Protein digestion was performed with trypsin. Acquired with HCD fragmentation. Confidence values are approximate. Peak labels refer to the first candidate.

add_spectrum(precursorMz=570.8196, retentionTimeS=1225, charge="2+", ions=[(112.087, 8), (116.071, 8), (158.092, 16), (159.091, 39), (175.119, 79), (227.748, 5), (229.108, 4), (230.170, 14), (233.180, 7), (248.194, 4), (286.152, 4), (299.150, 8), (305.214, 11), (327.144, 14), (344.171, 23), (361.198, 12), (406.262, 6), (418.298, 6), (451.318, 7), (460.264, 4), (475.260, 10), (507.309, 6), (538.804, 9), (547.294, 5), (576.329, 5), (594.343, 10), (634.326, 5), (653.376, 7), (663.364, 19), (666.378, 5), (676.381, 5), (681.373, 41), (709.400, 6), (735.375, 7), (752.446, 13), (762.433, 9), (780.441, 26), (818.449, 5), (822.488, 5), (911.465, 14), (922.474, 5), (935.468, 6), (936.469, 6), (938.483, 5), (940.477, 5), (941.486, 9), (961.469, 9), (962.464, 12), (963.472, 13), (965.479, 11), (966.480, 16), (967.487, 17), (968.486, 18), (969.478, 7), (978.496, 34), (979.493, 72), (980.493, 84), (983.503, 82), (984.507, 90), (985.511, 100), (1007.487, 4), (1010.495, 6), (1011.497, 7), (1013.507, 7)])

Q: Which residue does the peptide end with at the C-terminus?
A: Arginine [R].

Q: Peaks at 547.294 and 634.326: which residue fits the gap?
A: The gap comes to 87.032. The residue that fits is serine (S), residue mass 87.032.

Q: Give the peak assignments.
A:
y_1 +R	175.12
y_2 +W	361.20
y_3 +V	460.26
y_4 +S	547.29
y_5 +S	634.33
y_6 +T	735.38
b_1 +[TMTpro]-T	406.26
b_2 +T	507.31
b_3 +S	594.34
b_4 +S	681.37
b_5 +V	780.44
y_1-NH3	158.09
y_2-NH3	344.17
b_3-H2O	576.33
b_4-H2O	663.36
b_5-H2O	762.43
a_4	653.38
a_5	752.45
imm(R-NH3)	112.09
imm(W)	159.09
whole tag	305.21

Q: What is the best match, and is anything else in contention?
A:
- [TMTpro]-TTSSVWR, 0.99